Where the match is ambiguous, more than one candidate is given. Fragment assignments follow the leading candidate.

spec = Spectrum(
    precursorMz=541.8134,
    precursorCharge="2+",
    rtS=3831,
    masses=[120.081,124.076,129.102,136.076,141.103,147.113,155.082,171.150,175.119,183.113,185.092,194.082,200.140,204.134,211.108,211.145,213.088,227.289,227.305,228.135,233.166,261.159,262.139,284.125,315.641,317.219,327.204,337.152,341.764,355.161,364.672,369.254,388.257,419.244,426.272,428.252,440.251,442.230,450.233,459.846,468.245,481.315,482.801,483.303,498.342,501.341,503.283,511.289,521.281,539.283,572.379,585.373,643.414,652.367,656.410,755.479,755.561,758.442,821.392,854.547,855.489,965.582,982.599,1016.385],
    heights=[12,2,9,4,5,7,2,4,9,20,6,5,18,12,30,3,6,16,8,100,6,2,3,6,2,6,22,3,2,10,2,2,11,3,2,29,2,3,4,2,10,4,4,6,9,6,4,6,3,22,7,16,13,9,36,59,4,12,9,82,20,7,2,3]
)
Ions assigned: 147.113 y1 +K | 204.134 y2 +G | 317.219 y3 +I | 388.257 y4 +A | 501.341 y5 +L | 572.379 y6 +A | 643.414 y7 +A | 758.442 y8 +D | 855.489 y9 +P | 428.252 y9²⁺ | 228.135 b2 +IN | 129.102 y1-H2O | 419.244 y9-H2O²⁺ | 211.108 b2-NH3 | 200.140 a2 | 284.125 int PDA | 327.204 int AALA | 355.161 int PDAA | 468.245 int PDAAL | 539.283 int PDAALA
Peptide call: INPDAALAIGK (firm)
Modified residues: none
Share of listed intensity explained: 47%
Bond coverage: 9 of 10
Precursor neutral mass: 1081.612 Da
Order not fixed by the main ion series: I1-N2

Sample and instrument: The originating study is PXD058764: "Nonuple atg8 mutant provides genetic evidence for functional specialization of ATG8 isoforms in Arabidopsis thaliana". Sample from Arabidopsis thaliana. Peptides were generated by digestion with trypsin. Instrument: Orbitrap Exploris 480 (fragmentation by HCD).